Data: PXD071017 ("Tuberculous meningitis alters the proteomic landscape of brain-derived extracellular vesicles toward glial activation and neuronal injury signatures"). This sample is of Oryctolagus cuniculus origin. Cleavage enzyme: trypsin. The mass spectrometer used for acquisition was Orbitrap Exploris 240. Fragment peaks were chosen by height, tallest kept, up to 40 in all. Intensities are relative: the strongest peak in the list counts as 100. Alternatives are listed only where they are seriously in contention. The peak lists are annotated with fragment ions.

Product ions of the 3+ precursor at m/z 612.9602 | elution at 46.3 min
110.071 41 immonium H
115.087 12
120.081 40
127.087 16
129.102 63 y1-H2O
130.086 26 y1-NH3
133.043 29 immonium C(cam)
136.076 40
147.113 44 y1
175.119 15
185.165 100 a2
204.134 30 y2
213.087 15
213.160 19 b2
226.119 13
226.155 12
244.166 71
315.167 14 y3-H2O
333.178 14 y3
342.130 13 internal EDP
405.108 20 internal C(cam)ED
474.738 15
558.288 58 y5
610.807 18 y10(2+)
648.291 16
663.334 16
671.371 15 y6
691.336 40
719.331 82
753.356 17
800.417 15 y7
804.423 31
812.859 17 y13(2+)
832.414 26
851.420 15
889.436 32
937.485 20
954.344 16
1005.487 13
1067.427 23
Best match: LVC(cam)EDPWHELPQEGK
Est. probability: 99%
Calculated mass: 1835.8512 Da
Precursor mass error: +4.1 ppm
Explained intensity: 47%
Bond coverage: 8 of 14
Source protein: Phosphodiesterase (PDE2A, G1U4Q4)
Position in protein: 78-92
Protein's organism: Oryctolagus cuniculus
Order taken from the database: L1-V2, C3-D5, P6-H8, P11-Q12
Further peaks fit a co-eluting peptide: RPC(cam)FSALGPDETYVPK/3 at m/z 612.97, with y2 244.166, b5 648.291, b6 719.331, b7 832.414, y7 851.420, b8 889.436, y9 1005.487